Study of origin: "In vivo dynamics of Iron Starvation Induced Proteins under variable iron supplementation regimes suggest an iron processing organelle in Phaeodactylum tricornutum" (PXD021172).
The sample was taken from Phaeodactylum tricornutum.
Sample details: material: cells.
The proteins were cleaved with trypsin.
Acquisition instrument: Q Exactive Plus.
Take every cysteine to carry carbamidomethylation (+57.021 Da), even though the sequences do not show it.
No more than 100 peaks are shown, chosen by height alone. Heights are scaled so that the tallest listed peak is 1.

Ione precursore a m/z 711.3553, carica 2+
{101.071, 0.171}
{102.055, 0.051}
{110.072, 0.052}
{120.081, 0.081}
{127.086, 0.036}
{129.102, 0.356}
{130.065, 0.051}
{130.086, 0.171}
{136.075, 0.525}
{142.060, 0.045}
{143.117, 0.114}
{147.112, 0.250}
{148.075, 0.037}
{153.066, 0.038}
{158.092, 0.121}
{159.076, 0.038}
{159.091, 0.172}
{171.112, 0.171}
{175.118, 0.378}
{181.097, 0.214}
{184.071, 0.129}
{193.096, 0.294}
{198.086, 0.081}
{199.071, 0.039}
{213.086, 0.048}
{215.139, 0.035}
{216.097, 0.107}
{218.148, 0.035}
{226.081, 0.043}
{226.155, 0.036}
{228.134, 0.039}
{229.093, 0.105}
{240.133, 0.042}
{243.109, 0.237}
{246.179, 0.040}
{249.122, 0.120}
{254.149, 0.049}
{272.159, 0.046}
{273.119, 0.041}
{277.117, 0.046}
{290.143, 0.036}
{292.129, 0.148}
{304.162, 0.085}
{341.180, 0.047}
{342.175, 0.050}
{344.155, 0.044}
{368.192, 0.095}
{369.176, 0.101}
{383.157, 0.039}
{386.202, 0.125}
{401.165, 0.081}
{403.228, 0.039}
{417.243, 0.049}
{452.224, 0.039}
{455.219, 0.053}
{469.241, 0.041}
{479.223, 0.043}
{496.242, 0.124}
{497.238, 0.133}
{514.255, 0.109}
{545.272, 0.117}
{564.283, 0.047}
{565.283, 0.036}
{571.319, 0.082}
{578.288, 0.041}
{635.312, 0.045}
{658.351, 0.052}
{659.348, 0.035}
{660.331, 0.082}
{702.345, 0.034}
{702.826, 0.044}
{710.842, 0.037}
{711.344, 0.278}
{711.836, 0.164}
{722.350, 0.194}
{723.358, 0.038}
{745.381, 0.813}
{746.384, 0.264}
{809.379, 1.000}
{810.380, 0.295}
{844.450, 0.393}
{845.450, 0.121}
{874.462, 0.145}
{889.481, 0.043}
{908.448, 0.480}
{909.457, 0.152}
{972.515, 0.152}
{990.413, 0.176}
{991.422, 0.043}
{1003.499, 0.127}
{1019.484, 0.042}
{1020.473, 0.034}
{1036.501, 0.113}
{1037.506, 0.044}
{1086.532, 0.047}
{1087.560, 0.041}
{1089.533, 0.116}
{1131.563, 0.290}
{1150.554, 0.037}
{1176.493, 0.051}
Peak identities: y1 = 175.118, y2 = 304.162, y3 = 417.243, y4 = 564.283, y5 = 635.312, y6 = 722.350, y7 = 809.379, y8 = 908.448, y9 = 1036.501, y10 = 1150.554, b2 = 171.112, b3 = 272.159, b4 = 386.202, b5 = 514.255, y1-NH3 = 158.092, y5-CH4SO = 571.319, y6-CH4SO = 658.351, y7-CH4SO = 745.381, y8-CH4SO = 844.450, y9-NH3 = 1019.484, b3-H2O = 254.149, b4-H2O = 368.192, b4-NH3 = 369.176, b5-H2O = 496.242, b5-NH3 = 497.238, a2 = 143.117, parent-H2O^2 = 702.345, int. GTN = 273.119, int. NQV = 342.175, int. TNQ = 344.155, imm(Q) = 101.071, imm(E) = 102.055, y4 iso1 = 565.283, y6 iso1 = 723.358, y7-CH4SO iso1 = 746.384, y7 iso1 = 810.380, y8-CH4SO iso1 = 845.450, y8 iso1 = 909.457, y9 iso1 = 1037.506
Plausible peptides: {"LGTNQVSSAM(ox)LER": 0.99}
Modifications: oxidation on M10 | Theoretical neutral mass: 1420.6980 Da | Backbone bonds with an ion: 11 of 12 | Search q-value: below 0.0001 | Protein match: Uncharacterized protein (PTTT1_LOCUS33242, A0A8J9T7E9) | Observed mass: 1420.696 Da | Order taken from the database: L1-G2